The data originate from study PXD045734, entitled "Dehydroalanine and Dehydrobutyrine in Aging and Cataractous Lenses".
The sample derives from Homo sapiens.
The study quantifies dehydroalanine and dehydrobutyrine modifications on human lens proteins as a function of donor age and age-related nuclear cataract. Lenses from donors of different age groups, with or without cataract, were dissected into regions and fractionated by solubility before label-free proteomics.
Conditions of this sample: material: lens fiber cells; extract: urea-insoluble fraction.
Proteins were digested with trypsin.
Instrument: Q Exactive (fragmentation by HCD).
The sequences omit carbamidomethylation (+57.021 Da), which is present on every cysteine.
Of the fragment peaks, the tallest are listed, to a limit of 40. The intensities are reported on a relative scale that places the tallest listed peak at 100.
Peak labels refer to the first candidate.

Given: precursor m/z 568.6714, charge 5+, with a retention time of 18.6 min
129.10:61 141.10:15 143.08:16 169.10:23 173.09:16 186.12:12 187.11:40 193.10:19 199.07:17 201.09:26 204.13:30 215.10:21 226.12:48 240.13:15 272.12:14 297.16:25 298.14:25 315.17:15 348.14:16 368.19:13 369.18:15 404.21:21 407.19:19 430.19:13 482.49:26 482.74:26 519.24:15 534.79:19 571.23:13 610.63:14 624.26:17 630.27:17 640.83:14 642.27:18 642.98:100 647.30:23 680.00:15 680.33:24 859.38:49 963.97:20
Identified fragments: 204.13 (y2); 404.21 (y4); 519.24 (y5); 647.30 (y6); 859.38 (y8); 430.19 (y8++); 610.63 (y17+++); 963.97 (y18++); 642.98 (y18+++); 571.23 (b5); 642.27 (b6); 129.10 (y1-H2O); 186.12 (y2-H2O); 187.11 (y2-NH3); 315.17 (y3-H2O); 630.27 (y6-NH3); 199.07 (b2-H2O); 141.10 (int PA-CO); 143.08 (int AA); 169.10 (int PA); 173.09 (int AE-CO); 201.09 (int AE); 226.12 (int PQ); 272.12 (int AAE); 297.16 (int PQA); 298.14 (int AEP); 368.19 (int PQAA); 369.18 (int AAEP)
Assignment: ESEPQAAAEPAEAKEGKEKPDQDAEGK (prob. 90%)
Modifications: none | Chemical formula: C117H187N33O49 | Calculated monoisotopic mass: 2838.3155 Da | Error: +1.8 ppm | Bonds covered: 9 of 26 | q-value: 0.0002 | Source protein: Brain acid soluble protein 1 (BASP1, P80723) | Neutral mass: 2838.321 Da